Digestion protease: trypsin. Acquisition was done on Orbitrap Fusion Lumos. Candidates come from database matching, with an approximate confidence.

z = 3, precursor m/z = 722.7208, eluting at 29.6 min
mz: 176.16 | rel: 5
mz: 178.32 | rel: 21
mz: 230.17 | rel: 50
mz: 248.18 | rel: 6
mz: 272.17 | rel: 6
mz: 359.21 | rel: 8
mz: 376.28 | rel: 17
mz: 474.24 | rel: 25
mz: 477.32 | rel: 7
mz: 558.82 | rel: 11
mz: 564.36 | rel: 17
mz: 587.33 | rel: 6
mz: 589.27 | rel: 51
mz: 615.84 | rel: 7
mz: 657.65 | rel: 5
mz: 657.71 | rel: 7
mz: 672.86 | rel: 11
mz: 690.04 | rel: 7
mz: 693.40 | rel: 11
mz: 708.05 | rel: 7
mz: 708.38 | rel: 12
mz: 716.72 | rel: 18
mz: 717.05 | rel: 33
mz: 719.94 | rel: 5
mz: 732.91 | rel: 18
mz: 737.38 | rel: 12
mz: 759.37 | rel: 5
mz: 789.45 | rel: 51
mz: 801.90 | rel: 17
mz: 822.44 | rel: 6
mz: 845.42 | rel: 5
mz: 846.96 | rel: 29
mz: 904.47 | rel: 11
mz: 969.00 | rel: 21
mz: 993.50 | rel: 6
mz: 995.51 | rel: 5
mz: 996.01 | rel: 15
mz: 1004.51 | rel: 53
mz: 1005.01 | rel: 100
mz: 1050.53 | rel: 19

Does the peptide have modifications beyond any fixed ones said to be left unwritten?
Yes, the peptide carries a TMT 6/10/11-plex tag on the N-terminus, deamidation on Q1, a TMT 6/10/11-plex tag on K6 and a TMT 6/10/11-plex tag on K14.

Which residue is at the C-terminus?
Lysine (K).

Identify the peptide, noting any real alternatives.
1. [+229.1629]-Q[+0.9840]DDLGK[+229.1629]GGNEESTK[+229.1629]	high, 99%

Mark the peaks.
ion	m/z
y1	376.28
y2	477.32
y3	564.36
y4	693.40
y5	822.44
y7	993.50
y8	1050.53
y10²⁺	732.91
y11²⁺	789.45
y12²⁺	846.96
y13²⁺	904.47
b1	359.21
b2	474.24
b3	589.27
b5	759.37
b6²⁺	558.82
b7²⁺	587.33
b8²⁺	615.84
b9²⁺	672.86
b10²⁺	737.38
b11²⁺	801.90
b12²⁺	845.42
precursor-H2O³⁺	716.72
precursor-NH3³⁺	717.05
cleaved tag	230.17

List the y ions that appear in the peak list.
y1, y2, y3, y4, y5, y7, y8, y10, y11, y12 and y13.

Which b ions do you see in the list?
b1, b2, b3, b5, b6, b7, b8, b9, b10, b11 and b12.